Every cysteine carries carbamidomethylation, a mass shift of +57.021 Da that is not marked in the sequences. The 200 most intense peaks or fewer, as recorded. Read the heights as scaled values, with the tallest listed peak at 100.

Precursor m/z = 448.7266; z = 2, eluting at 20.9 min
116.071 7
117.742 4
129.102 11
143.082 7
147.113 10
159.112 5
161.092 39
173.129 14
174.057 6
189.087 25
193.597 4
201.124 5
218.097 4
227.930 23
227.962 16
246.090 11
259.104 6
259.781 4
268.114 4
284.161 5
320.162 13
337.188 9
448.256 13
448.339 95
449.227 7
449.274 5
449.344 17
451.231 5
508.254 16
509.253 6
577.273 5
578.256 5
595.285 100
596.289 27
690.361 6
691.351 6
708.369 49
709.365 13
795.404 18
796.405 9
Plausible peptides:
1. TSISGNW[Trp->Kynurenin]K - fairly high
Modified residues: oxidation to kynurenine on W7 | Molecular formula: C38H61N11O14 | Calculated monoisotopic mass: 895.4399 Da | Mass error: -1.4 ppm | Neutral mass: 895.439 Da | Residues the ladder does not order: none
Fragment matches:
- y1-18, 129.102
- y1, 147.113
- a2, 161.092
- internal-SI-28, 173.129
- b2, 189.087
- internal-SI, 201.124
- internal-SGN, 259.104
- b3-18, 284.161
- y2-17, 320.162
- y2, 337.188
- y3, 451.231
- y4, 508.254
- y4 isotope, 509.253
- y5-18, 577.273
- y5-17, 578.256
- y5, 595.285
- y5 isotope, 596.289
- y6-18, 690.361
- y6, 708.369
- y7, 795.404
- y7 isotope, 796.405

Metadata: Species listed for the study: Mus musculus and Heterocephalus glaber. Sample details: extract: in-gel tryptic digest. Proteins were subjected to digestion with trypsin. Precursors were fragmented using HCD; instrument: Orbitrap Exploris 480.